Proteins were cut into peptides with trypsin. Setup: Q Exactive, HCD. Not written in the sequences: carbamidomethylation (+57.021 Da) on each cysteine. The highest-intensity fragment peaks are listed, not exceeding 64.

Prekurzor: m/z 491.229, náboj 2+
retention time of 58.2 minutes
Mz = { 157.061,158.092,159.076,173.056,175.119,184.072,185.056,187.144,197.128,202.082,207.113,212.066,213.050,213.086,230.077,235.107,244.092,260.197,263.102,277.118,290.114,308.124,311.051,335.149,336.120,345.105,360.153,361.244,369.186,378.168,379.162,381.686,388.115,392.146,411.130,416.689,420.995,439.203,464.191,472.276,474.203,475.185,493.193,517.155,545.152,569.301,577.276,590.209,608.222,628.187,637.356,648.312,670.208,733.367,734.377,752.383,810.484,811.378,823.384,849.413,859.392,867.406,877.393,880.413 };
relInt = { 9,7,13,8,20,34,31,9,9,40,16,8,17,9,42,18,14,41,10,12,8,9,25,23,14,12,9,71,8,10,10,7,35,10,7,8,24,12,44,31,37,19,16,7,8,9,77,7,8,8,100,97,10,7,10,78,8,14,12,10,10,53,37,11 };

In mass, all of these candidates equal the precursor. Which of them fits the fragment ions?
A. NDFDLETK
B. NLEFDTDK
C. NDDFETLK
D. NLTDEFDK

Answer: C
b and y ions matched to peaks: 3 for A, 1 for B, 7 for C and 1 for D.

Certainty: 0.98
Matched peaks:
a2 202.08
b2-H2O 212.07
b2-NH3 213.05
b2 230.08
y2 260.20
b3 345.11
internal-FET-H2O 360.15
y3 361.24
internal-FET 378.17
internal-DFE 392.15
y4-H2O 472.28
internal-DFET 493.19
y5 637.36
y6-H2O 734.38
y6 752.38
y7 867.41